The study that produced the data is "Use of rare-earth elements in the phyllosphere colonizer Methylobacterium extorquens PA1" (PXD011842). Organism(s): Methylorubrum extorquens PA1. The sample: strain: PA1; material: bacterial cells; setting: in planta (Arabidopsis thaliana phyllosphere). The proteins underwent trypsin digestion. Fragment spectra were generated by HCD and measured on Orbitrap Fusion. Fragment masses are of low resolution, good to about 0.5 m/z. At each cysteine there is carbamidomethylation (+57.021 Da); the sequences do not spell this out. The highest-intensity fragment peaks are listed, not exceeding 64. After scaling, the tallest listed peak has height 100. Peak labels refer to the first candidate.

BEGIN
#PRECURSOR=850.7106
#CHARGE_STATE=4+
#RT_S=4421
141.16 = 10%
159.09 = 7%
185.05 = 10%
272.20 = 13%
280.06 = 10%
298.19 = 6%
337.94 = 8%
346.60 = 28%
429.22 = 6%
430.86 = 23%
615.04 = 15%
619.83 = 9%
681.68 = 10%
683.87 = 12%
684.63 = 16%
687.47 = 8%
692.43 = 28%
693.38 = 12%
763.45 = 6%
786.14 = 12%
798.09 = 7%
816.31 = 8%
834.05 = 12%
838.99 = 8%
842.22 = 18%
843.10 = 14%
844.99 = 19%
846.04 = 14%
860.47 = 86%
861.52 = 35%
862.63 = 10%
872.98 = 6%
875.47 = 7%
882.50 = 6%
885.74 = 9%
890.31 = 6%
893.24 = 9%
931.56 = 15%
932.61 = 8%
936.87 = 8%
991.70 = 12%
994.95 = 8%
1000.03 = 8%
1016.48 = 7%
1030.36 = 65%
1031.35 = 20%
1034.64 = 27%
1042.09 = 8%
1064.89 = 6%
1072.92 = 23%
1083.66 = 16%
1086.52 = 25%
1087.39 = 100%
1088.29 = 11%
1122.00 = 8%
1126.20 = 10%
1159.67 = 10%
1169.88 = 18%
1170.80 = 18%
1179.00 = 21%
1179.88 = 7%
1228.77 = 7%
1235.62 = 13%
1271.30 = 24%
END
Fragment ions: y5^2 (298.19) | y6 +P (692.43) | y7 +A (763.45) | y8 +P (860.47) | y8^2 (430.86) | y9 +A (931.56) | y12 +PSL (1228.77) | y12^2 (615.04) | y16^2 (786.14) | y30^3 (1034.64) | b3 +WLE (429.22) | b10^2 (619.83) | b18^2 (994.95) | b19^2 +A (1030.36) | b19^3 (687.47) | b20^2 +L (1086.52) | b22^2 +PS (1179.00) | b23^2 +L (1235.62) | b21-H2O^2 (1126.20) | b22-H2O^2 (1169.88) | a2 (272.20) | y6 iso1 (693.38) | y8 iso1 (861.52) | y9 iso1 (932.61)
Likeliest peptide: WLEEQAPERVPARIPGTGALPSLAPAPGTYVR
Conf.: very likely, 90%
Modifications: none
Monoisotopic mass: 3398.8099 Da
Precursor mass error: +1.0 ppm
Share of listed intensity explained: 46%
Cleavages seen: 13 of 31
Precursor neutral mass: 3398.813 Da
Order not fixed by the main ion series: W1-L2, E4-V10, P11-G16, T17-G18, P21-S22, G28-R32